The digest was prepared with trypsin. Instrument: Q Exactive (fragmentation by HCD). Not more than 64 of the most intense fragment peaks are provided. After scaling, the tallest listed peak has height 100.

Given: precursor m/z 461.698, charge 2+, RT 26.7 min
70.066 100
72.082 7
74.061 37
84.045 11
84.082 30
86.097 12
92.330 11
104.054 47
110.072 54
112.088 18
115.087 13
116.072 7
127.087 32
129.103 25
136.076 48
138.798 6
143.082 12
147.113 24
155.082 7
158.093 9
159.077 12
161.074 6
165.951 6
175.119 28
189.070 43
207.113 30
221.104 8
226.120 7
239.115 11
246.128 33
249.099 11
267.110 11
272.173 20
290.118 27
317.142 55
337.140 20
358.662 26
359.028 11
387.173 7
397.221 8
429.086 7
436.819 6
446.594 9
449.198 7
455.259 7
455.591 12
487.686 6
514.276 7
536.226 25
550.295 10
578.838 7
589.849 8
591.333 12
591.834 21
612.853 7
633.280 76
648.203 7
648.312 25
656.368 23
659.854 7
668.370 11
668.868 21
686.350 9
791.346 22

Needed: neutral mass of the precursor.
It is 921.381 Da, since (m/z − 1.00728) × 2 gives that value.

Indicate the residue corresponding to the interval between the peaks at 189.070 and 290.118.
Peak-to-peak difference 101.048; matches threonine (T), residue mass 101.048.

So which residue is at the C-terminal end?
Residue: arginine (R).

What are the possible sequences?
MGTPSC[Carbamidomethyl]NR
Chance of being right: 0.99
Runners-up: none

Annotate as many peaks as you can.
70.066 = immonium P; 74.061 = immonium T; 104.054 = immonium M; 112.088 = immonium R-NH3; 158.093 = y1-NH3; 161.074 = a2; 175.119 = y1; 189.070 = b2; 290.118 = b3; 317.142 = y5++; 358.662 = y6-H2O++; 387.173 = b4; 449.198 = y3; 536.226 = y4; 633.280 = y5; 791.346 = y7